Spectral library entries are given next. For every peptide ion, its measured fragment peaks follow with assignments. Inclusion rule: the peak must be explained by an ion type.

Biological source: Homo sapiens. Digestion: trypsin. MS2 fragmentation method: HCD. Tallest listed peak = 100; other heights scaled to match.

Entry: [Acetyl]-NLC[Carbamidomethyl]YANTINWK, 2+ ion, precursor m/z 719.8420
129.067 12 a1
129.102 30 y1-H2O
130.087 6 y1-NH3
133.043 29 Imm-C(cam)
136.076 27 Imm-Y
147.113 16 y1
159.092 20 Imm-W
228.135 7 internal IN
242.150 100 a2
252.134 40 b2-H2O
270.145 49 b2
274.121 7 internal LC[Carbamidomethyl]
333.193 19 y2
430.177 21 b3
447.235 45 y3
560.316 15 y4
661.366 18 y5
775.405 26 y6
846.447 62 y7
1009.514 58 y8
1169.546 55 y9
ID confidence: secure

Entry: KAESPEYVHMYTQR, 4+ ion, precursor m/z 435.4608
101.071 16 Imm-Q
102.055 26 Imm-E
110.072 60 Imm-H
136.076 67 Imm-Y
175.119 30 y1
200.139 15 b2
227.103 19 internal PE
237.134 13 internal VH
329.182 16 b3
398.203 57 b4-H2O
399.187 14 b4-NH3
404.225 21 y3
416.213 93 b4
418.197 100 y6 2+
441.875 22 y10 3+
467.730 33 y7 2+
513.267 13 b5
549.263 55 y8 2+
567.288 64 y4
604.779 70 y9-H2O 2+
613.784 16 y9 2+
698.328 88 y5
835.388 48 y6
ID confidence: secure

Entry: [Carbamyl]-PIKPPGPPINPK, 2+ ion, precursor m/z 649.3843
129.102 67 y1-H2O
130.086 11 y1-NH3
141.066 40 b1
147.113 23 y1
226.155 21 a2
242.186 8 internal IK
244.165 15 y2
254.149 10 b2
410.238 6 y8 2+
458.765 25 y9 2+
559.322 8 b5-NH3
665.396 13 y6
722.418 21 y7
819.471 26 y8
916.523 100 y9
ID confidence: secure